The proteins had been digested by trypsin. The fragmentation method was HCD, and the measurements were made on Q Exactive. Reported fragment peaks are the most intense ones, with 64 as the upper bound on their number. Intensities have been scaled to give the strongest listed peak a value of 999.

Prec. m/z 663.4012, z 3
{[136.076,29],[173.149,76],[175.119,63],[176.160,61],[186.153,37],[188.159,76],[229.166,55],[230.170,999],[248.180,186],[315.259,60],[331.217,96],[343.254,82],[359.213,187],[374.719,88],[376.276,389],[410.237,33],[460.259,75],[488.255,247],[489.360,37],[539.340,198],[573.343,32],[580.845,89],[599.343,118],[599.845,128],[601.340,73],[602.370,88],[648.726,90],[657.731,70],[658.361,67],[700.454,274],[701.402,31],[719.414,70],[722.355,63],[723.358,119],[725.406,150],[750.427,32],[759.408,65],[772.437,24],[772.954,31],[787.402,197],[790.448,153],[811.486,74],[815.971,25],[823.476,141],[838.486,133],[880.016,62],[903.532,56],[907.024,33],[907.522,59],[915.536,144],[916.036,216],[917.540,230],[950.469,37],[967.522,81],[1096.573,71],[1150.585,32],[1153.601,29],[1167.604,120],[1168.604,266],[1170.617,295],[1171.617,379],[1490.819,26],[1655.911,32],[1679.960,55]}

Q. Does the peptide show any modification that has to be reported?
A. Yes, it carries a TMT 6/10/11-plex tag on the N-terminus and a TMT 6/10/11-plex tag on K14.

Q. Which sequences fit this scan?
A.
* (tmt)-LTSTSAITRQPNIK(tmt) (99%)

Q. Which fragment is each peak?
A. whole tag 230.17 | a1 315.26 | b1 343.25 | y1 376.28 | y2 489.36 | b9++ 580.85 | prec-NH3+++ 657.73 | y4 700.45 | b5-H2O 701.40 | b5 719.41 | b12++ 750.43 | b6-H2O 772.44 | y12++ 772.95 | b6 790.45 | y5-NH3 811.49 | y13++ 823.48 | b7 903.53